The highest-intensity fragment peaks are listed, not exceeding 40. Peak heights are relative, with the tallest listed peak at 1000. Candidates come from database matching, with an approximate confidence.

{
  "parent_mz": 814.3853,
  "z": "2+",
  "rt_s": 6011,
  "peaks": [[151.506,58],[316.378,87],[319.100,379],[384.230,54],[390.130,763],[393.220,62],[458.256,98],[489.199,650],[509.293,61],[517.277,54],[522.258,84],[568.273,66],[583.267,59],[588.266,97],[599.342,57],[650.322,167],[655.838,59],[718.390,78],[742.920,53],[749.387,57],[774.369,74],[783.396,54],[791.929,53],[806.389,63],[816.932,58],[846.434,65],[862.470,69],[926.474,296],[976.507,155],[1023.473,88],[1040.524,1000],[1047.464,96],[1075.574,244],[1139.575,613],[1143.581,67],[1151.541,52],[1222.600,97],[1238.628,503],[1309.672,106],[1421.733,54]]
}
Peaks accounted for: 393.22 y(3), 522.26 y(4), 650.32 y(5), 926.47 y(7), 1040.52 y(8), 1139.58 y(9), 1238.63 y(10), 1309.67 y(11), 319.10 b(2), 390.13 b(3), 489.20 b(4), 588.27 b(5), 862.47 y(7)-CH4SO, 976.51 y(8)-CH4SO, 1023.47 y(8)-NH3, 1075.57 y(9)-CH4SO
Proposed peptide: [Acetyl]-M[Oxidation]EAVVNLYQEVM[Oxidation]K (99%)
Modifications: acetylation on the N-terminus, oxidation on M1 and oxidation on M12 | Calculated monoisotopic mass: 1626.7633 Da | Precursor mass error: -4.5 ppm | Explained intensity: 77% | Backbone bonds with an ion: 8 of 12 | Species: Homo sapiens | Order not shown by the fragments: M1-E2, L7-Y8, V11-K13

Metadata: The origin of the sample is Homo sapiens. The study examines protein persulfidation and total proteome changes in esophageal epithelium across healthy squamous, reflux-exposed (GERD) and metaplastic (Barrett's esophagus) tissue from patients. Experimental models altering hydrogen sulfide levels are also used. Sample conditions: material: esophageal biopsy. Peptides were produced with trypsin as the protease. Spectra were acquired on timsTOF Pro 2.